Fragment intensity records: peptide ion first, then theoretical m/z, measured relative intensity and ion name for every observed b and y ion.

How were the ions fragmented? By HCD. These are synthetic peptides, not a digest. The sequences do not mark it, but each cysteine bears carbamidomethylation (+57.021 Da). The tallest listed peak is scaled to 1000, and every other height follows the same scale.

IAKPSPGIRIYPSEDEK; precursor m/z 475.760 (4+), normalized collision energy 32
<peaks>
[147.113,220] <y1>
[185.128,80] <b2>
[249.158,20] <b5++>
[276.155,230] <y2>
[297.684,10] <b6++>
[307.527,20] <b9+++>
[313.223,30] <b3>
[345.222,30] <b10+++>
[352.659,70] <y6++>
[391.182,150] <y3>
[460.787,100] <b9++>
[468.577,60] <y12+++>
[497.308,60] <b5>
[517.329,230] <b10++>
[520.225,110] <y4>
[529.939,70] <y14+++>
[568.783,20] <y9++>
[572.637,70] <y15+++>
[596.316,30] <y16+++>
[598.861,300] <b11++>
[607.257,210] <y5>
[625.325,30] <y10++>
[653.836,150] <y11++>
[690.904,20] <b13++>
[702.362,410] <y12++>
[704.310,160] <y6>
[745.878,100] <y13++>
[794.404,1000] <y14++>
[1403.717,20] <y12>
</peaks>

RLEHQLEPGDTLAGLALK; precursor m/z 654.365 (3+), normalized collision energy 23
<peaks>
[147.113,20] <y1>
[260.197,10] <y2>
[331.234,20] <y3>
[332.680,190] <b5++>
[389.222,190] <b6++>
[453.743,1000] <b7++>
[501.340,40] <y5>
[502.270,50] <b8++>
[528.308,560] <y11++>
[530.780,30] <b9++>
[536.294,70] <b4>
[572.377,70] <y6>
[588.294,70] <b10++>
[592.830,20] <y12++>
[638.818,40] <b11++>
[664.353,40] <b5>
[685.461,30] <y7>
[695.360,30] <b12++>
[730.878,20] <b13++>
[759.389,20] <b14++>
[777.437,50] <b6>
[786.508,40] <y8>
[815.931,10] <b15++>
[851.450,20] <b16++>
[901.535,20] <y9>
[906.479,290] <b7>
[958.557,40] <y10>
[1055.609,480] <y11>
[1184.652,60] <y12>
[1297.736,20] <y13>
</peaks>

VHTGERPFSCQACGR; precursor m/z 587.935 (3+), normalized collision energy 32
<peaks>
[237.135,340] <b2>
[338.182,30] <b3>
[463.208,20] <y4>
[541.729,20] <y9++>
[591.267,20] <y5>
[619.779,40] <y10++>
[712.812,260] <y12++>
[751.297,20] <y6>
[763.335,1000] <y13++>
[831.865,40] <y14++>
[838.329,20] <y7>
[1082.451,60] <y9>
</peaks>

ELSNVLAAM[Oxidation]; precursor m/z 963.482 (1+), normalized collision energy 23
<peaks>
[166.053,50] <y1>
[237.090,110] <y2>
[308.127,190] <y3>
[421.212,870] <y4>
[444.209,70] <b4>
[520.280,180] <y5>
[543.277,770] <b5>
[634.323,100] <y6>
[656.361,970] <b6>
[721.355,180] <y7>
[727.398,1000] <b7>
[798.436,950] <b8>
</peaks>

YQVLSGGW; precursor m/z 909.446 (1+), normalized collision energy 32
<peaks>
[205.097,100] <y1>
[262.119,90] <y2>
[292.129,1000] <b2>
[319.140,60] <y3>
[391.198,430] <b3>
[406.172,90] <y4>
[504.282,20] <b4>
[519.256,50] <y5>
[618.325,20] <y6>
</peaks>

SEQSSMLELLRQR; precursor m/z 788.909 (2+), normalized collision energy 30
<peaks>
[175.119,360] <y1>
[217.082,140] <b2>
[303.178,170] <y2>
[345.140,90] <b3>
[432.173,90] <b4>
[464.290,40] <y7++>
[519.205,30] <b5>
[529.811,40] <y8++>
[573.327,100] <y9++>
[616.843,130] <y10++>
[680.872,1000] <y11++>
[685.447,230] <y5>
[814.489,40] <y6>
[927.573,40] <y7>
[1118.540,40] <b10>
[1232.678,40] <y10>
[1274.641,130] <b11>
[1402.699,170] <b12>
</peaks>

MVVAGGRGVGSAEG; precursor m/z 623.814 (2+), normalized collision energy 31
<peaks>
[205.082,70] <y2>
[231.116,1000] <b2>
[276.119,30] <y3>
[330.185,340] <b3>
[401.222,60] <b4>
[420.173,30] <y5>
[459.225,20] <y11++>
[508.760,40] <y12++>
[671.366,20] <b7>
[789.385,120] <y9>
[827.456,110] <b9>
[846.406,580] <y10>
[884.477,70] <b10>
[917.444,850] <y11>
[971.509,60] <b11>
[1016.512,870] <y12>
[1042.546,110] <b12>
[1115.580,70] <y13>
</peaks>

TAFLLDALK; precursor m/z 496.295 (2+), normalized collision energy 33
<peaks>
[147.113,128] <y1>
[173.092,628] <b2>
[260.197,115] <y2>
[320.160,167] <b3>
[331.234,231] <y3>
[410.252,26] <y7++>
[433.245,13] <b4>
[446.261,282] <y4>
[559.345,731] <y5>
[672.429,654] <y6>
[819.497,1000] <y7>
[890.535,128] <y8>
</peaks>

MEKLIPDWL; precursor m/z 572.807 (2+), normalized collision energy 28
<peaks>
[132.102,230] <y1>
[261.090,80] <b2>
[318.181,360] <y2>
[389.185,150] <b3>
[414.220,20] <b7++>
[433.208,30] <y3>
[502.269,480] <b4>
[507.260,80] <b8++>
[530.261,860] <y4>
[615.353,1000] <b5>
[643.345,80] <y5>
[712.406,40] <b6>
[827.433,550] <b7>
[884.524,110] <y7>
[1013.512,330] <b8>
</peaks>

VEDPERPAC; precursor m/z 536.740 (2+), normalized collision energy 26
<peaks>
[179.048,90] <y1>
[229.118,510] <b2>
[344.145,320] <b3>
[347.138,110] <y3>
[365.171,280] <y6++>
[422.685,180] <y7++>
[487.206,30] <y8++>
[503.239,50] <y4>
[632.282,70] <y5>
[726.342,80] <b6>
[729.335,1000] <y6>
[823.394,20] <b7>
[844.362,1000] <y7>
[894.432,40] <b8>
[973.404,210] <y8>
</peaks>

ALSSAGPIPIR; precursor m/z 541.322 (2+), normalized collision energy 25
<peaks>
[175.119,40] <y1>
[185.128,350] <b2>
[272.160,140] <b3>
[298.200,30] <y5++>
[326.711,30] <y6++>
[359.193,60] <b4>
[362.229,50] <y7++>
[385.256,450] <y3>
[405.745,30] <y8++>
[430.230,140] <b5>
[449.261,160] <y9++>
[487.251,70] <b6>
[498.340,10] <y4>
[505.803,50] <y10++>
[595.393,540] <y5>
[652.414,1000] <y6>
[697.388,90] <b8>
[723.451,480] <y7>
[810.483,260] <y8>
[897.515,690] <y9>
[907.525,20] <b10>
</peaks>

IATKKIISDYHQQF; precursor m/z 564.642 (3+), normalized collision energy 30
<peaks>
[166.086,1000] <y1>
[185.128,970] <b2>
[286.176,80] <b3>
[294.145,280] <y2>
[328.229,120] <b6++>
[384.771,140] <b7++>
[422.203,150] <y3>
[428.287,30] <b8++>
[485.800,210] <b9++>
[542.366,360] <b5>
[635.861,750] <b11++>
[639.828,140] <y10++>
[655.450,700] <b6>
[699.891,880] <b12++>
[703.875,200] <y11++>
[722.326,320] <y5>
[754.399,860] <y12++>
[763.920,340] <b13++>
[768.534,70] <b7>
[789.917,930] <y13++>
[837.353,200] <y6>
[924.385,650] <y7>
[970.593,70] <b9>
[1037.469,230] <y8>
[1150.553,180] <y9>
[1278.648,90] <y10>
</peaks>